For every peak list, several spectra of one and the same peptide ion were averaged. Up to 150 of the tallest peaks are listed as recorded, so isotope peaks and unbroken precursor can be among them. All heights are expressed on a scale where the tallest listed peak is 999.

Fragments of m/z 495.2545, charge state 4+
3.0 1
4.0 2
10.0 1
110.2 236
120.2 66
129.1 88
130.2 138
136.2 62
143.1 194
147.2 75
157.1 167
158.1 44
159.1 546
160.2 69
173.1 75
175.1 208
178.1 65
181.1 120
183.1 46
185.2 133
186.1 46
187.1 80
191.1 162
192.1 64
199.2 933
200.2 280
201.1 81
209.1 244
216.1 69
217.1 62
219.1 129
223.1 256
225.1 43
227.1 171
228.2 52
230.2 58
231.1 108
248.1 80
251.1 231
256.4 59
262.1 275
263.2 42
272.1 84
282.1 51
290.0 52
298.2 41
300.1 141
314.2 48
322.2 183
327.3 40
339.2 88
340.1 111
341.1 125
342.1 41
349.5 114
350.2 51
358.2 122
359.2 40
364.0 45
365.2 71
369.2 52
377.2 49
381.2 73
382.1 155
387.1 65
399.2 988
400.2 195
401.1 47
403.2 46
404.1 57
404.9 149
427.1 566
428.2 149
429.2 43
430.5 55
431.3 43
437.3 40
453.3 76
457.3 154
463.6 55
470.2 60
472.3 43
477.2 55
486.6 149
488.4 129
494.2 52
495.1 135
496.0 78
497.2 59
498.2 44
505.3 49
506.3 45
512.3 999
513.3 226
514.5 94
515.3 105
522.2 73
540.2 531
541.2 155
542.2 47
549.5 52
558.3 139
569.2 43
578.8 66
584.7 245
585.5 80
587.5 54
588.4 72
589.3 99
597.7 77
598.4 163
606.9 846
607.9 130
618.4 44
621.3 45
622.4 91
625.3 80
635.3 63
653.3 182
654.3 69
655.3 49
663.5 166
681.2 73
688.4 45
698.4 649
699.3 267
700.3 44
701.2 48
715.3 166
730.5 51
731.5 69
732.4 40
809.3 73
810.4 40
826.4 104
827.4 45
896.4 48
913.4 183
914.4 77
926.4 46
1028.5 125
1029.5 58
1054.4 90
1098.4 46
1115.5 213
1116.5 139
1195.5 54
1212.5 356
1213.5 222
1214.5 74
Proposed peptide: IISMAHIPSDSQWLHSR
Match confidence: 99%
Formula: C87H136N26O25S | Theoretical neutral mass: 1976.9891 Da | Share of listed intensity explained: 52% | Bonds covered: 13 of 16
Identified fragments: 512.3 y4; 399.2 y3; 199.2 a2; 606.9 y10²⁺; 698.4 y5; 427.1 b4-H2O; 159.1 Imm-W; 1212.5 y10; 262.1 y2; 699.3 y5 M+1; 584.7 y15³⁺; 209.1 b2-H2O; 513.3 y4 M+1; 1213.5 y10 M+1; 1115.5 y9; 175.1 y1; 400.2 y3 M+1; 913.4 y7; 653.3 b6; 227.1 b2; 157.1 y1-H2O; 663.5 y11²⁺; 382.1 y3-NH3; 457.3 y7²⁺; 428.2 b4-H2O M+1; 558.3 y9²⁺; 1116.5 y9 M+1; 1028.5 y8; 826.4 y6; 625.3 a6; 914.4 y7 M+1; 381.2 y3-H2O; 635.3 b6-H2O; 1029.5 y8 M+1; 896.4 y7-NH3; 314.2 b3; 827.4 y6 M+1

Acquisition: The origin of the sample is Zea mays. Fragmentation mode: HCD. Fragment m/z values are accurate only to about 0.5.